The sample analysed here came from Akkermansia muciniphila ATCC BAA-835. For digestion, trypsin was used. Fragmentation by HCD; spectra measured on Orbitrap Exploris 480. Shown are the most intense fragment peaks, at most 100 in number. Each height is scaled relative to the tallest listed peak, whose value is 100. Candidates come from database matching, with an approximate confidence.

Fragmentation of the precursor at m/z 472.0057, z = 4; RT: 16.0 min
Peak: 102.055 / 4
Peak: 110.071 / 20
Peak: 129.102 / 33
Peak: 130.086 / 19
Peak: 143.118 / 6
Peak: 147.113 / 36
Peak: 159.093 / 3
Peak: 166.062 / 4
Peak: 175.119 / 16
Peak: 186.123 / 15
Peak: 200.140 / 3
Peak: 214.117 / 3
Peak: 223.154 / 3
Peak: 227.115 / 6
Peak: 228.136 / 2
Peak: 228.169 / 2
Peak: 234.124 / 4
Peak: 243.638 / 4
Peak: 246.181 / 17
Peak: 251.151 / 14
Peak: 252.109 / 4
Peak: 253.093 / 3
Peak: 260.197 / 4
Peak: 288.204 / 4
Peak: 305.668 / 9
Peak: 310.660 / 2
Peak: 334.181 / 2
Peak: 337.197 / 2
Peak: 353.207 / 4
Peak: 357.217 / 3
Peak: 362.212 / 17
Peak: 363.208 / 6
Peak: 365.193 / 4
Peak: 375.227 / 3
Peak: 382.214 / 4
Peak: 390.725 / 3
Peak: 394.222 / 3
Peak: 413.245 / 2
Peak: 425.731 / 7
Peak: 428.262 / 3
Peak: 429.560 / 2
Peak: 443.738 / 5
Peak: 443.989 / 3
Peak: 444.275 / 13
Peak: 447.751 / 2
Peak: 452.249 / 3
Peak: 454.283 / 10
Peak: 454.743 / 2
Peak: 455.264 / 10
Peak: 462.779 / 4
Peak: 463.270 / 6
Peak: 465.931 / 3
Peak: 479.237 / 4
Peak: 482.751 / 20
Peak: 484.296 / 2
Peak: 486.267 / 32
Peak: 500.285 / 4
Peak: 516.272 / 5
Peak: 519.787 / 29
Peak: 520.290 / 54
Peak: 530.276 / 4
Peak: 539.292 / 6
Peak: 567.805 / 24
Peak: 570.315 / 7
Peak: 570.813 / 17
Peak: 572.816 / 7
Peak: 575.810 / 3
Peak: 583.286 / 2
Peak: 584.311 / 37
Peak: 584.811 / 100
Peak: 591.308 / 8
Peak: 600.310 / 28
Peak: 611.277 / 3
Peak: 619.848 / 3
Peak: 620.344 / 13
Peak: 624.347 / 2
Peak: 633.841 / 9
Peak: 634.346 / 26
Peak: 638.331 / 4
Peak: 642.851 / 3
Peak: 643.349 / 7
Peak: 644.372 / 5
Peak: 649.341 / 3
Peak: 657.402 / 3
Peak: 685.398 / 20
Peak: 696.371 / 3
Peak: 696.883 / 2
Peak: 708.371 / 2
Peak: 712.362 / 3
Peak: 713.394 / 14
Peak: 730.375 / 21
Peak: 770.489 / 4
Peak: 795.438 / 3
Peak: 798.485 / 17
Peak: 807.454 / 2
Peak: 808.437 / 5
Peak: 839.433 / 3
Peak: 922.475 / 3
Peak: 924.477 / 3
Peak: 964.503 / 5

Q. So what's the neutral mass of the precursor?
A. The m/z less the proton mass (1.00728), all multiplied by 4, is 1883.994 Da.

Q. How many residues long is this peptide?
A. It has 18 residues.

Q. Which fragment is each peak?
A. 175.119 -> y1 +R, 486.267 -> y4 +PVD, 243.638 -> y4(2+), 600.310 -> y5 +N, 713.394 -> y6 +I, 425.731 -> y7(2+) +H, 964.503 -> y9 +GG, 482.751 -> y9(2+), 539.292 -> y10(2+) +I, 567.805 -> y11(2+) +G, 624.347 -> y12(2+) +I, 696.371 -> y14(2+) +GS, 591.308 -> y17(3+) +HDK, 443.738 -> y17(4+), 251.151 -> b2 +LH, 638.331 -> b6, 808.437 -> b8 +IG, 643.349 -> b13(2+), 583.286 -> y5-NH3, 310.660 -> b6-H2O(2+), 634.346 -> b13-H2O(2+), 223.154 -> a2, 228.136 -> int(GIG), 252.109 -> int(GGH), 365.193 -> int(HIN), 110.071 -> Imm-H, 443.989 -> y17(4+) iso1

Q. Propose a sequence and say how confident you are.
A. LHDKGSIGIGGHINPVDR
Confidence: high
Runners-up: n/a